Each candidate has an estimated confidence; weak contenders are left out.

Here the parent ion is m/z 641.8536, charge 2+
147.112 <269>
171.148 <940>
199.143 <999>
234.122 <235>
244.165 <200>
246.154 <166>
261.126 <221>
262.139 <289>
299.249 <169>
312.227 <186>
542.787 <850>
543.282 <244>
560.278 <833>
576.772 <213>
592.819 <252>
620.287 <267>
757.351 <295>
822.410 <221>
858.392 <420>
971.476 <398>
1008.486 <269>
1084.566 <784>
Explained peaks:
ion	m/z
y1	147.112
a2	171.148
b2	199.143
y2	262.139
b3	312.227
y10²⁺	542.787
y6	620.287
y7	757.351
y8	858.392
y9	971.476
y10	1084.566
Peptide call: VVLLTHGDSVDK
Confidence: 99%
Other possibilities: none found
Molecular formula: C56H95N15O19 | Calculated mass: 1281.6929 Da | Bond coverage: 7 of 11 | From protein: GMP synthase [glutamine-hydrolyzing] (GMPS, P49915) | Residues: 148-159 | Measured neutral mass: 1281.693 Da | Order not fixed by the main ion series: G7-V10

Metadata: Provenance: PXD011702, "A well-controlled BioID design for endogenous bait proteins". organism=Homo sapiens. Sample details: strain: HCT116; material: cells; treatment: doxorubicin and biotin; dose: doxorubicin 1 µM; biotin 50 µM; time: 24 h; medium: McCoy's 5A with dialyzed FBS; extract: streptavidin enrichment of biotinylated proteins. The proteins had been digested by trypsin. Recorded on Q Exactive. Note that fragments of known charge are reported as if singly charged.